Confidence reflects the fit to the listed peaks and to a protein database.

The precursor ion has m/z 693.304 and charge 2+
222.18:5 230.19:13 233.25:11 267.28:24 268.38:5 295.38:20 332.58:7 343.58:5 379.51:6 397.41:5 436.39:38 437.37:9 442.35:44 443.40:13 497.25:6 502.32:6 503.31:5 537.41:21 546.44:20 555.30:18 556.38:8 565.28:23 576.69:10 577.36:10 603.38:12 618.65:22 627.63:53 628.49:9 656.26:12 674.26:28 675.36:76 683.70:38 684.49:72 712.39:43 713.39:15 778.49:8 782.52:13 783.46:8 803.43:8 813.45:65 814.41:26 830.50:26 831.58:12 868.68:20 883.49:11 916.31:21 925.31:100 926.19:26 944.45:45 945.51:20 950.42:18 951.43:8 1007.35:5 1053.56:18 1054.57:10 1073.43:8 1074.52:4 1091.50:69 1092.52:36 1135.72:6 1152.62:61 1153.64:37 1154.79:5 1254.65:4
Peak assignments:
a2 267.28
y4 436.39
y4 isotope 437.37
b3 442.35
b3 isotope 443.40
y9-H2O²⁺ 537.41
y9²⁺ 546.44
b4-H2O 555.30
b4-H2O isotope 556.38
y5 565.28
y10²⁺ 627.63
b5-H2O 656.26
b5 674.26
precursor-H2O²⁺ 684.49
y6 712.39
y6 isotope 713.39
b6-H2O 803.43
y7 813.45
y7 isotope 814.41
y8 944.45
y8 isotope 945.51
b7 950.42
b7 isotope 951.43
b8 1007.35
y9-H2O 1073.43
y9 1091.50
y9 isotope 1092.52
y10 1254.65
ID: MYFMTFEGGFR, 99%
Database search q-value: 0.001
Protein's organism: Synechocystis sp.
Observed mass: 1384.593 Da
Stretches of unproven order: G9-R11

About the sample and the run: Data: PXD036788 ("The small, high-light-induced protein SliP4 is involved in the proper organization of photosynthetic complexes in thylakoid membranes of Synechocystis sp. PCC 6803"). In terms of species, the sample is from Synechocystis sp. PCC 6803. The protein sample was treated with trypsin for digestion. Instrument of acquisition: LTQ Orbitrap Velos. Low-resolution MS/MS; allow 0.5 m/z on fragment masses.